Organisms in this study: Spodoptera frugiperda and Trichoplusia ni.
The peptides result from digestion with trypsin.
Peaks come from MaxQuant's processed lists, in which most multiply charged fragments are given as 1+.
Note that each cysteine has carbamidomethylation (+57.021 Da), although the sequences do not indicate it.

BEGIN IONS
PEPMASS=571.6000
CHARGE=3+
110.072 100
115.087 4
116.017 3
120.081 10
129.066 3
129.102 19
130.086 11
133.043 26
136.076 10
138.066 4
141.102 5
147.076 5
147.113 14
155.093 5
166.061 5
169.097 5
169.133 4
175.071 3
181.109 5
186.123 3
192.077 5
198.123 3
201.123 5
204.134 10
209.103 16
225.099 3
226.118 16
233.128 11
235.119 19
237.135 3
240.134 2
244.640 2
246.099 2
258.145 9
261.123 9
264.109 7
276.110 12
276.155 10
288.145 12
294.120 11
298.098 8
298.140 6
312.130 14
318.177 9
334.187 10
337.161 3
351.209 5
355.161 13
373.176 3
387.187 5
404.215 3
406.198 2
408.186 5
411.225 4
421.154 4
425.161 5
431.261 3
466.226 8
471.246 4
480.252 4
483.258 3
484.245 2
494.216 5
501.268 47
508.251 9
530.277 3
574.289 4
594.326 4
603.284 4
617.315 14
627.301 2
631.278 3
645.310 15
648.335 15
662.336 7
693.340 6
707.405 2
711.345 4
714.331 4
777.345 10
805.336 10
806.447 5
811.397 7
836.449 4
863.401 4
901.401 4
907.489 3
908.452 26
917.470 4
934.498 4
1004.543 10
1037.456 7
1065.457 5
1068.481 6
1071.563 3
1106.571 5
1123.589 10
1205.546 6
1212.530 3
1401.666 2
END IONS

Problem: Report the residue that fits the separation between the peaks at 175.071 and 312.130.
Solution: A residue mass of 137.059, that of histidine (H), matches the observed gap of 137.059.

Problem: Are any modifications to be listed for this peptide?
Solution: None.

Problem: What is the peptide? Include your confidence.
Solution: SSHPVHCPYFPQEK, very strong, 99%

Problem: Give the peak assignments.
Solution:
110.072 imm. H
120.081 imm. F
129.102 y1-H2O
130.086 y1-NH3
133.043 imm. C(cam)
136.076 imm. Y
147.076 a2
147.113 y1
175.071 b2
198.123 PQ-CO internal
225.099 SH internal
226.118 PQ internal
233.128 PY-CO internal
235.119 HP internal
237.135 VH internal
258.145 y2-H2O
261.123 PY internal
276.155 y2
294.120 b3-H2O
298.098 HC internal
312.130 b3
334.187 HPV internal
355.161 PQE internal
387.187 y3-NH3
404.215 y3
421.154 CPY internal
471.246 HPVH internal
483.258 y4-H2O
484.245 y4-NH3
494.216 PVHC internal
501.268 y4
508.251 b5
617.315 a6
627.301 b6-H2O
645.310 b6
648.335 y5
777.345 a7
805.336 b7
811.397 y6
908.452 y7
1037.456 a9
1065.457 b9
1068.481 y8
1205.546 y9
1212.530 b10
1401.666 y11

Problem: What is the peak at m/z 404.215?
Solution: It is y3 at m/z 404.215: the last 3 residues (QEK), charge 1+.

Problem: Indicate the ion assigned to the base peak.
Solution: At m/z 110.072 the ion is imm. H, which denotes the immonium ion of histidine.

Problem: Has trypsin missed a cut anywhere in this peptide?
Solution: No missed cleavages.